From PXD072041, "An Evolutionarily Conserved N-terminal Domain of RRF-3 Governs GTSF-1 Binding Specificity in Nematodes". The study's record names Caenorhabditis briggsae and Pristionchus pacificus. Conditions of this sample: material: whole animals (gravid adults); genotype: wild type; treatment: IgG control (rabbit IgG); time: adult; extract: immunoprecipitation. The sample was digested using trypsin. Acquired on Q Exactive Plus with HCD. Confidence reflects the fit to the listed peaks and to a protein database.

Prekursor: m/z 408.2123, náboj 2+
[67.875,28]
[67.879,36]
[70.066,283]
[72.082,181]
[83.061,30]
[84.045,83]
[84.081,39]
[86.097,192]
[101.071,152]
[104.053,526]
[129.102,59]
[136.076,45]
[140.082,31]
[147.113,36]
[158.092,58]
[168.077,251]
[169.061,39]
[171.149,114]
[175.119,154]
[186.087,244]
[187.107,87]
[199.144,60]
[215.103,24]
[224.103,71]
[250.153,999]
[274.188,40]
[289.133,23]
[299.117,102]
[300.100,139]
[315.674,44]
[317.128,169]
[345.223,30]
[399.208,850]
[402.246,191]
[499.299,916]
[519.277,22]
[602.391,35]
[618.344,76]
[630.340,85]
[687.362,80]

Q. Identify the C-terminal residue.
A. Arginine (R)

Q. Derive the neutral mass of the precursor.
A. 814.410 Da. Working: subtract the proton mass 1.00728 from the m/z, then multiply by 2.

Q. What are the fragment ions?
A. 250.153 -> y5²⁺, 499.299 -> y5, 399.208 -> parent-H2O²⁺, 104.053 -> imm. M, 70.066 -> imm. P, 168.077 -> b2-H2O, 186.087 -> b2, 402.246 -> y4, 72.082 -> imm. V, 317.128 -> b3, 175.119 -> y1, 101.071 -> a1, 300.100 -> b3-NH3, 299.117 -> b3-H2O, 630.340 -> y6, 84.045 -> imm. Q-NH3, 687.362 -> y7, 158.092 -> a2, 315.674 -> y6²⁺, 274.188 -> y2, 169.061 -> b2-NH3, 345.223 -> y3, 289.133 -> a3

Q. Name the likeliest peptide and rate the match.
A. QGMPGAVR
Reliability: confident

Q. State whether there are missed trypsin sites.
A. Missed cleavages: none.

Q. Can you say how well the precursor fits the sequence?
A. With a calculated m/z of 408.2133, the error comes to -2.3 ppm.